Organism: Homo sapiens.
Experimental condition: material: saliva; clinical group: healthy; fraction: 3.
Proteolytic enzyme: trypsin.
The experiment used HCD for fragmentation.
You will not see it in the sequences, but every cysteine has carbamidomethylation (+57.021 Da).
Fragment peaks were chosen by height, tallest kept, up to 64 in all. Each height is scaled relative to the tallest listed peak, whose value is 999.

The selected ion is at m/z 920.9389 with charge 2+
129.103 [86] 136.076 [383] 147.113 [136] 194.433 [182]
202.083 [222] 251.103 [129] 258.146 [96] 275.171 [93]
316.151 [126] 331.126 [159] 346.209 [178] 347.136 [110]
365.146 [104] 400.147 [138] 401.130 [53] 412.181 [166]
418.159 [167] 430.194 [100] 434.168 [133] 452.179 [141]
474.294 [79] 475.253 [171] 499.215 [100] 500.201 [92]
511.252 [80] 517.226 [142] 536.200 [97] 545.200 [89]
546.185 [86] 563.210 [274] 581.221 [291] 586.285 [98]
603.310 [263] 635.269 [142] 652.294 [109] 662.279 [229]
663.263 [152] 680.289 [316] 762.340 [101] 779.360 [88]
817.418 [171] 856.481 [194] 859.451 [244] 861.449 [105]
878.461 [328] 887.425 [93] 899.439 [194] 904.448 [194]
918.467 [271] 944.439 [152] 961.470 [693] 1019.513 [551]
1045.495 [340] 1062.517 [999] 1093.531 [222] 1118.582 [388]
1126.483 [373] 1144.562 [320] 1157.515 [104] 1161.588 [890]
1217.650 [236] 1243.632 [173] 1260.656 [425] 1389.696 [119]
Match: YSNSEVVTGSGR[+0.9840]QEAQK (confidence 0.50); or YSNSEVVTGSGRQ[+0.9840]EAQK (confidence 0.45)
Source protein: Cytoplasmic FMR1-interacting protein 1 (CYFIP1, Q7L576)
Residues: 366-382
Organism: Homo sapiens
Measured neutral mass: 1839.863 Da
Fragment ions (best match):
m/z 129.10: y1-18
m/z 136.08: imm. Y
m/z 147.11: y1
m/z 202.08: int SN
m/z 251.10: b2
m/z 258.15: y2-17
m/z 275.17: y2
m/z 316.15: int SEV
m/z 331.13: int NSE
m/z 346.21: y3
m/z 347.14: b3-18
m/z 365.15: b3
m/z 418.16: int SNSE
m/z 430.19: int NSEV
m/z 434.17: b4-18
m/z 452.18: b4
m/z 475.25: y4
m/z 563.21: b5-18
m/z 581.22: b5
m/z 586.29: y5-17
m/z 603.31: y5
m/z 652.29: a6
m/z 662.28: b6-18
m/z 663.26: b6-17
m/z 680.29: b6
m/z 779.36: b7
m/z 817.42: y7
m/z 887.43: y8-17
m/z 904.45: y8
m/z 944.44: y9-17
m/z 961.47: y9
m/z 1045.50: y10-17
m/z 1062.52: y10
m/z 1144.56: y11-17
m/z 1161.59: y11
m/z 1243.63: y12-17
m/z 1260.66: y12
m/z 1389.70: y13